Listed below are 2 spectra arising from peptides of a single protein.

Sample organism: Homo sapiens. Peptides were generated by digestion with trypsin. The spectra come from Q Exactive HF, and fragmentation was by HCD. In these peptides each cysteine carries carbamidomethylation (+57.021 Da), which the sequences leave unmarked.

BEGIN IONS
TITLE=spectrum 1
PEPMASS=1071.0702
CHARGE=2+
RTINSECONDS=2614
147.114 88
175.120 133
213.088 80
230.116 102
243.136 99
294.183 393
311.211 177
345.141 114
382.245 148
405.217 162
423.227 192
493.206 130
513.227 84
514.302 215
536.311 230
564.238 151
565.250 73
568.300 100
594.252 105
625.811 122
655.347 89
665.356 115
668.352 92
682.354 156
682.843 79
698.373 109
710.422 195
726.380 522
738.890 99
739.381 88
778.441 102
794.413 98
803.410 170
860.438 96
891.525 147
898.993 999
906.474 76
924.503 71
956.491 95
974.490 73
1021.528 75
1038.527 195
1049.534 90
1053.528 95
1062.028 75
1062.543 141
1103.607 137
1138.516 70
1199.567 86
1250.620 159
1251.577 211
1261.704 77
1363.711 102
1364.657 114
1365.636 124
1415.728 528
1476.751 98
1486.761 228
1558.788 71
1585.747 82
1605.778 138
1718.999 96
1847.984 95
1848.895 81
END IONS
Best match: TQDPAK(+14.02)APNTPDILEIEFK - 90%
Assignments: 147.114 y1 | 213.088 b2-NH3 | 230.116 b2 | 243.136 internal LE | 294.183 y2 | 311.211 internal PAK(+14.02) | 345.141 b3 | 382.245 internal PAK(+14.02)A | 405.217 y3-H2O | 423.227 y3 | 513.227 b5 | 536.311 y4 | 568.300 b11^2 | 625.811 b12^2 | 655.347 b6 | 665.356 y5 | 682.354 b13^2 | 726.380 b7 | 738.890 b14^2 | 778.441 y6 | 794.413 b15-H2O^2 | 803.410 b15^2 | 891.525 y7 | 898.993 y16^2 | 956.491 y17^2 | 1038.527 b10 | 1062.543 prec-NH3^2 | 1103.607 y9 | 1250.620 b12 | 1363.711 b13 | 1415.728 y12 | 1476.751 b14 | 1486.761 y13 | 1847.984 b17

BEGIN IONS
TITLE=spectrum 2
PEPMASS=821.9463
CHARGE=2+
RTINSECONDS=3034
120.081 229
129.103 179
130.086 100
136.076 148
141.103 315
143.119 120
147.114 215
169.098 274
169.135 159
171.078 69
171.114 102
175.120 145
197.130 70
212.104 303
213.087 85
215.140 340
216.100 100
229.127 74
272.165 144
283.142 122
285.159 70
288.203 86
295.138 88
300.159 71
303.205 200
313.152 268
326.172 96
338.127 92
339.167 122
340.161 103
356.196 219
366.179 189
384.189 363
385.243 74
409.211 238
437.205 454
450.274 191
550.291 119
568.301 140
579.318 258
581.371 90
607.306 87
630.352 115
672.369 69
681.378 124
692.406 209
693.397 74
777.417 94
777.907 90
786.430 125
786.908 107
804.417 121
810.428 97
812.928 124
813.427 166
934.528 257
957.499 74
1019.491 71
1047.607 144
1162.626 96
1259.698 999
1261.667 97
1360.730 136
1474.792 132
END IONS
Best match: APNTPDILEIEFK(+27.99)K - 90%
Assignments: 120.081 F immonium | 129.103 y1-H2O | 130.086 y1-NH3 | 141.103 a2 | 147.114 y1 | 169.098 b2 | 212.104 internal PN | 213.087 internal PD | 216.100 internal NT | 283.142 b3 | 303.205 y2 | 313.152 internal PNT | 326.172 internal PDI | 356.196 a4 | 366.179 b4-H2O | 384.189 b4 | 450.274 y3 | 568.301 internal PDILE | 579.318 y4 | 630.352 y10^2 | 672.369 y11-NH3^2 | 692.406 y5 | 777.417 y13-H2O^2 | 777.907 y13-NH3^2 | 786.430 y13^2 | 812.928 prec-H2O^2 | 813.427 prec-NH3^2 | 934.528 y7 | 1047.607 y8 | 1259.698 y10 | 1360.730 y11 | 1474.792 y12

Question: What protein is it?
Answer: Argininosuccinate synthase (ASS1, P00966).

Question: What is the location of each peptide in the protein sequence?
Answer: TQDPAKAPNTPDILEIEFK (210-228), APNTPDILEIEFKK (216-229).

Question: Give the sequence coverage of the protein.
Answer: They account for 20 of the protein's 412 residues (5%).